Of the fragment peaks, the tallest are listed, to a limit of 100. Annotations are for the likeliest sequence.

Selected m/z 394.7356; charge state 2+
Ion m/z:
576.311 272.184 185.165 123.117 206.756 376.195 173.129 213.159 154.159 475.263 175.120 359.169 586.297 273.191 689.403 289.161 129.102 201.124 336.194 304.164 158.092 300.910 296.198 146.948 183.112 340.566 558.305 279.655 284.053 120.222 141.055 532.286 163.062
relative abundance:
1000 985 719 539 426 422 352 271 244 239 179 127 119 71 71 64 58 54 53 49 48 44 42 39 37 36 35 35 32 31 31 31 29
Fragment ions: 158.092: y1-NH3, 173.129: internal TV-CO, 175.120: y1, 183.112: internal TV-H2O, 185.165: a2, 201.124: internal TV, 213.159: b2, 279.655: y6-H2O++, 289.161: y3, 296.198: b3-H2O, 336.194: y7-H2O++, 359.169: y4-NH3, 376.195: y4, 475.263: y5, 558.305: y6-H2O, 576.311: y6, 689.403: y7
Candidates, best first:
* VLTVSGGR: confident
Calculated monoisotopic mass: 787.4552 Da | Precursor mass error: +1.8 ppm | Bonds covered: 6 of 7 | Source protein: Peptidyl-prolyl cis-trans isomerase (PFDSM3638_07015, A0A5C0XPV8) | Protein positions: 126-133 | Order not shown by the fragments: none

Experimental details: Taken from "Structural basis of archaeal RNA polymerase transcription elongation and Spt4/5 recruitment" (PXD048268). Sample source (organism): Pyrococcus furiosus. Experimental condition: material: His-tag affinity eluate from cell lysate; genotype: His-tagged rpoD (RNA polymerase subunit D); treatment: pulldown bait: His-tagged RNA polymerase; time: 12 hours growth; medium: half-strength SME with yeast extract, peptone, pyruvate; setting: 95 °C, anaerobic. The peptides come from proteins digested with trypsin. Source instrument: Q Exactive HF.